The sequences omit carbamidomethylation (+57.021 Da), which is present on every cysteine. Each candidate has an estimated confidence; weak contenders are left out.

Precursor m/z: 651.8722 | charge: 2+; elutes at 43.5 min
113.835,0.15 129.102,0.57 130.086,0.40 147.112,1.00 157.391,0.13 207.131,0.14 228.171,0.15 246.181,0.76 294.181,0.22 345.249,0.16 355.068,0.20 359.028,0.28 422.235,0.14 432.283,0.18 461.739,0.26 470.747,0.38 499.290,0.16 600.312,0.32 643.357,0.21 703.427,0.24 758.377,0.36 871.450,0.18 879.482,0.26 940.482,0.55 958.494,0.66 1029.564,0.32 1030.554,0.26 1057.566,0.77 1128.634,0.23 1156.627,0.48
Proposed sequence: RAVGTDGTLSVVK, probability 99%
Modifications: none | Calculated mass: 1301.7303 Da | Error: -0.4 ppm | Matched intensity: 76% | Species: Bacillus atrophaeus | Measured neutral mass: 1301.730 Da | Stretches of unproven order: R1-D6, G7-T8
Labelled peaks: y1 (147.112), b11 (1057.566), y2 (246.181), b10 (958.494), y1-H2O (129.102), b10-H2O (940.482), b12 (1156.627), y1-NH3 (130.086), b10-H2O^2 (470.747), b8 (758.377), a11 (1029.564), b6 (600.312), y7 (703.427), y12-H2O (1128.634), precursor-NH3^2 (643.357), y4 (432.283), y3 (345.249), y2-H2O (228.171)

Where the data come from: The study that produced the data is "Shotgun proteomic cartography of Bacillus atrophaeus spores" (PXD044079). The sample originates from Bacillus atrophaeus ATCC 9372. For digestion, trypsin was used. Recorded on Q Exactive HF.